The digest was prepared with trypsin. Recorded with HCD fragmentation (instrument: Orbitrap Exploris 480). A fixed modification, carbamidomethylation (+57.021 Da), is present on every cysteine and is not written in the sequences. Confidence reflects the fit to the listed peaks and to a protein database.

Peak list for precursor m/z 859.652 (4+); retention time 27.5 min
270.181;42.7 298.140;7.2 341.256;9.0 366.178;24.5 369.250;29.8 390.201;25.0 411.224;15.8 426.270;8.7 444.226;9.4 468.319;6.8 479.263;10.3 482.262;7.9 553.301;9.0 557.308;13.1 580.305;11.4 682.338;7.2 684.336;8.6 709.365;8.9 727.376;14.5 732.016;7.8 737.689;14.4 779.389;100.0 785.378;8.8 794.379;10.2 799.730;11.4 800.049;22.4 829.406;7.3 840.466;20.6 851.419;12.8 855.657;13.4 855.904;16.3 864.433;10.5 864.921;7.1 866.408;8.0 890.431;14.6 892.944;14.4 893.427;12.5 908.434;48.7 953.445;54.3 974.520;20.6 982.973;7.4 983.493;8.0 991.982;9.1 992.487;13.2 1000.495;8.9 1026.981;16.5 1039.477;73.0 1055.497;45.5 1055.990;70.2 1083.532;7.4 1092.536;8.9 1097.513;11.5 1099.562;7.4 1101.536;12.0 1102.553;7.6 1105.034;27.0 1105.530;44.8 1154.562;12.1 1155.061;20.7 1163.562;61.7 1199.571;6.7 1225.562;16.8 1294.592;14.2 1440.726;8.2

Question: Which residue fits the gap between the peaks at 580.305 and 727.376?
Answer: Here the gap is 147.071, a match for phenylalanine (F) with its residue mass of 147.068.

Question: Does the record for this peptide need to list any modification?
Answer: None to report.

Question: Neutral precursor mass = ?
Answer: Applying (m/z − 1.00728) × 4 yields 3434.579 Da.

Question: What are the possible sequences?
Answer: VEHLTFICTPNKTDAGPTNNWMEPEAAYTK [0.99]

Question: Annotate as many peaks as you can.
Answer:
internal-PEA 298.140
b3 366.178
y7++ 390.201
y3 411.224
b4 479.263
y4 482.262
y5 553.301
b5 580.305
y6 682.338
b6-H2O 709.365
b6 727.376
b20+++ 737.689
y7 779.389
b21+++ 799.730
b7 840.466
b15-NH3++ 855.904
b15++ 864.433
y8-H2O 890.431
b16++ 892.944
y8 908.434
b18-H2O++ 982.973
b18++ 991.982
b18++ isotope 992.487
b8 1000.495
y9 1039.477
b9-H2O 1083.532
b20-NH3++ 1097.513
b9 1101.536
y10 1225.562
b12 1440.726
Probably mixed in: GLVVVGFPSNDFGGQEPGSSEEIKK/3 at m/z 859.77, with b3 270.181, b4 369.250, b5 468.319, y9 974.520